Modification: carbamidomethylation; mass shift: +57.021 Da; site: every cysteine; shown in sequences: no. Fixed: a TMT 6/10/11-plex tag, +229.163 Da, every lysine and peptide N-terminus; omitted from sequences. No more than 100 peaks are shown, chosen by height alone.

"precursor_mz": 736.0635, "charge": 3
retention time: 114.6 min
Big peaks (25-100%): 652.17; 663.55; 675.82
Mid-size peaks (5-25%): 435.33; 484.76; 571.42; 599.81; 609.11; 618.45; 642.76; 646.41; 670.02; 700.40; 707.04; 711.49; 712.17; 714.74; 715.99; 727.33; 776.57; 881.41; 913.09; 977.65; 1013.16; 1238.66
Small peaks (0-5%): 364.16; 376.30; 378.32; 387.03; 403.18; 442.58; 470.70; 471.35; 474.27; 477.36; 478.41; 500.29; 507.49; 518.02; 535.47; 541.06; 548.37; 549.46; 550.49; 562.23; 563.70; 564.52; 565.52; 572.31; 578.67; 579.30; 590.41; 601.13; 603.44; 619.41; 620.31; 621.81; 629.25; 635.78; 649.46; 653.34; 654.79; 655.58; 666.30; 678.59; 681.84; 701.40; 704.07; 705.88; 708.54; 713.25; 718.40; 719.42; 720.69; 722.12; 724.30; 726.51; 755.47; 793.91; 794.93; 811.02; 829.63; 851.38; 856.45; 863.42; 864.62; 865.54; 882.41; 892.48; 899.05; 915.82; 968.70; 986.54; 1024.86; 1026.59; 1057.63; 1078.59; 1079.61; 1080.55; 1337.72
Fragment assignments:
* 881.41 = y7
* 1238.66 = y8 +K
* 471.35 = b2 +LQ
* 618.45 = b3 +F
* 755.47 = b4 +H
* 435.33 = b5(2+) +N
* 663.55 = b7(2+) +VK
* 712.17 = b8(2+) +P
* 776.57 = b9(2+) +E
* 571.42 = b10(3+) +C
* 913.09 = b11(2+) +L
* 609.11 = b11(3+)
* 977.65 = b12(2+) +E
* 652.17 = b12(3+)
* 1013.16 = b13(2+) +A
* 675.82 = b13(3+)
* 364.16 = y3-H2O
* 477.36 = y4-H2O
* 619.41 = b3 iso1
* 882.41 = y7 iso1
Proposed peptide: LQFHNVKPECLEAY (99%)
PTMs: only the fixed ones
Calculated mass: 2205.1658 Da
Precursor error: +1.3 ppm
Intensity explained: 64%
Protein's organism: Homo sapiens
Neutral mass: 2205.169 Da
Specificity: one end was not made by the enzyme

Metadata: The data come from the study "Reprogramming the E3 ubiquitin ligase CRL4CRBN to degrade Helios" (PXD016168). The sample was obtained from Homo sapiens. The sample: run type: fraction series; strain: Jurkat; material: cells; health: T-cell acute lymphoblastic leukemia cell line; time: 4 hours; tmt channels: vehicle (DMSO) x3, ALV1 1 µM, ALV2 1 µM; fraction: 9. Proteins were digested with trypsin. Instrument used: Orbitrap Fusion Lumos. Fragmentation used: CID. Fragment tolerance: 0.5 m/z.